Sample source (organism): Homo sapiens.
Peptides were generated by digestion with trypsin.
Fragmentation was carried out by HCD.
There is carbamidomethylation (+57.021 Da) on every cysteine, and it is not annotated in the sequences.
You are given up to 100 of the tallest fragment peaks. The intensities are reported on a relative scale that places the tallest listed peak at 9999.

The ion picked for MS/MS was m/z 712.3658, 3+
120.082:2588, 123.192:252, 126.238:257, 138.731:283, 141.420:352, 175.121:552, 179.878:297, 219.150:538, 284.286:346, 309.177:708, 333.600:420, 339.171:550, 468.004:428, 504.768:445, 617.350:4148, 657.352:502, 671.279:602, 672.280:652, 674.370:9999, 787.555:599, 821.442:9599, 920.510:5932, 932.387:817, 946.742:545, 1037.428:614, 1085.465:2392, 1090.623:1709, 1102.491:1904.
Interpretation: ENLM[Oxidation]NAENLGIVFGPTLMR, 0.90
Theoretical neutral mass: 2134.0551 Da | From protein: N-chimaerin (CHN1, P15882) | Species: Homo sapiens
Peak identities: [(175.121, "y1"), (617.350, "y5"), (309.177, "y5(2+)"), (674.370, "y6"), (821.442, "y7"), (920.510, "y8"), (1090.623, "y10"), (932.387, "b8"), (1102.491, "b10"), (657.352, "y6-NH3"), (339.171, "b3-H2O"), (672.280, "b6-NH3"), (1085.465, "b10-NH3"), (120.082, "imm(F)")]